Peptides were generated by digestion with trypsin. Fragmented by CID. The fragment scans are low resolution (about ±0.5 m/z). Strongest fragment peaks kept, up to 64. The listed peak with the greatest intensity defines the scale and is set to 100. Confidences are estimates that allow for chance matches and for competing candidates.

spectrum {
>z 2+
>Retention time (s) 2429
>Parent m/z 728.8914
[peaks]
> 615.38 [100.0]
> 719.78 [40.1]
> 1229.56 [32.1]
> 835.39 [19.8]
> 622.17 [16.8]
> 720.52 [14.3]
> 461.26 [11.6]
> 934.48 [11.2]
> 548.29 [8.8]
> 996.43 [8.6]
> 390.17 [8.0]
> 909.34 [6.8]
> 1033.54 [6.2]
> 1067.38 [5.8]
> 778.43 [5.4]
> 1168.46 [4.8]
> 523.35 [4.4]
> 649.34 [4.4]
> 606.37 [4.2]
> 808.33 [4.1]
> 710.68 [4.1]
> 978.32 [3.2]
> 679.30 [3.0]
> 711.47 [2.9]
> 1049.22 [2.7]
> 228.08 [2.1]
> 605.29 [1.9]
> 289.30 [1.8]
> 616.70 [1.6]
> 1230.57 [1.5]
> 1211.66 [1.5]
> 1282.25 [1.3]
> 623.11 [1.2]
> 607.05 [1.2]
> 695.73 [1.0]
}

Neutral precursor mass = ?
1455.768 Da, found by subtracting 1.00728 from the m/z and multiplying the difference by 2.

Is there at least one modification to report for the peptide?
Negative.

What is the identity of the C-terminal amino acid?
Residue: arginine (R).

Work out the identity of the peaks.
* 390.17 = y3
* 461.26 = y4
* 548.29 = y5
* 649.34 = y6
* 778.43 = y7
* 835.39 = y8
* 934.48 = y9
* 1033.54 = y10
* 1229.56 = y12
* 615.38 = y12 2+
* 228.08 = b2
* 523.35 = b5
* 622.17 = b6
* 679.30 = b7
* 808.33 = b8
* 909.34 = b9
* 996.43 = b10
* 1067.38 = b11
* 1168.46 = b12
* 1211.66 = y12-H2O
* 606.37 = y12-H2O 2+
* 605.29 = b6-NH3
* 978.32 = b10-H2O
* 719.78 = p-H2O 2+
* 623.11 = b6 iso1
* 1230.57 = y12 iso1

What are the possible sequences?
NIPVVVGETSATNR
Confidence: confident, 99%

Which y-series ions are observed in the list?
y3, y4, y5, y6, y7, y8, y9, y10 and y12.

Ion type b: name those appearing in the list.
b2, b5, b6, b7, b8, b9, b10, b11 and b12.

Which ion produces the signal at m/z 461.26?
For m/z 461.26, the assignment is y4: the last 4 residues (ATNR), charge 1+.